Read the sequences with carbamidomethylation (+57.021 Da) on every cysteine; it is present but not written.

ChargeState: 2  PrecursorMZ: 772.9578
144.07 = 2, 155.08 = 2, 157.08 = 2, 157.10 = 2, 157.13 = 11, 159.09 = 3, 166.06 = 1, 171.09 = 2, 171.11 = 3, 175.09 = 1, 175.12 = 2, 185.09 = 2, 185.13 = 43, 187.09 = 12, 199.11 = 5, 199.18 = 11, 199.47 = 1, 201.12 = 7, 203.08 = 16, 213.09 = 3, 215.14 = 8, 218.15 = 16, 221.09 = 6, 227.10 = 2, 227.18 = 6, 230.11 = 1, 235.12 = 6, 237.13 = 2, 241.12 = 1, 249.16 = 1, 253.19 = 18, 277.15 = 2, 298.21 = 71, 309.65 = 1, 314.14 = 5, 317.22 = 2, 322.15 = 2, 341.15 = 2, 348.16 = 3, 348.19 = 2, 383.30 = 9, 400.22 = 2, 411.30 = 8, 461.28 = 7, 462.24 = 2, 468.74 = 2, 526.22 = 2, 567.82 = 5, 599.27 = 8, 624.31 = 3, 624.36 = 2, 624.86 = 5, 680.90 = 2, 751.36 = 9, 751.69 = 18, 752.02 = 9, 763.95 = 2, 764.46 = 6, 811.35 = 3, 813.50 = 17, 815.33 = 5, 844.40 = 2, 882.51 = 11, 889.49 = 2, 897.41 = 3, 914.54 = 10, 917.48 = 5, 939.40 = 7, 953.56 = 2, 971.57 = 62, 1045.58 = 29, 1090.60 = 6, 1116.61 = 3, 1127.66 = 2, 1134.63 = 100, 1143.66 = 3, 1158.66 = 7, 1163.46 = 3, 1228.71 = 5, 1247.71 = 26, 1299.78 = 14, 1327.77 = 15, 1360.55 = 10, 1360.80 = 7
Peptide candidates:
1) LALIYGTPRAATVKA | fairly confident
Mods: none
Calculated monoisotopic mass: 1543.9086 Da
Matched intensity: 65%
Measured neutral mass: 1543.901 Da
Annotation:
1134.63: y11
298.21: b3
971.57: y10
185.13: b2
1247.71: y12
813.50: y8
218.15: y2
1327.77: b13
1299.78: a13
199.18: int(LI-CO)
157.13: a2
914.54: y9
383.30: a4
411.30: b4
1360.80: y13
201.12: y2-NH3
461.28: int(ALIY)
221.09: int(YG)
227.18: int(LI)
567.82: y11 2+
1228.71: b12
199.11: int(TP)
1116.61: y11-H2O
171.11: int(TP-CO)
1127.66: b11
680.90: y13 2+
763.95: prec-H2O 2+
624.36: y12 2+
953.56: y10-H2O
277.15: int(IY)
317.22: y3
249.16: int(IY-CO)

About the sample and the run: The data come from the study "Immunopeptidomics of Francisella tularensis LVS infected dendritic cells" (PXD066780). No enzymatic digestion preceded the measurement of these peptides. What were the spectra measured on? Q Exactive.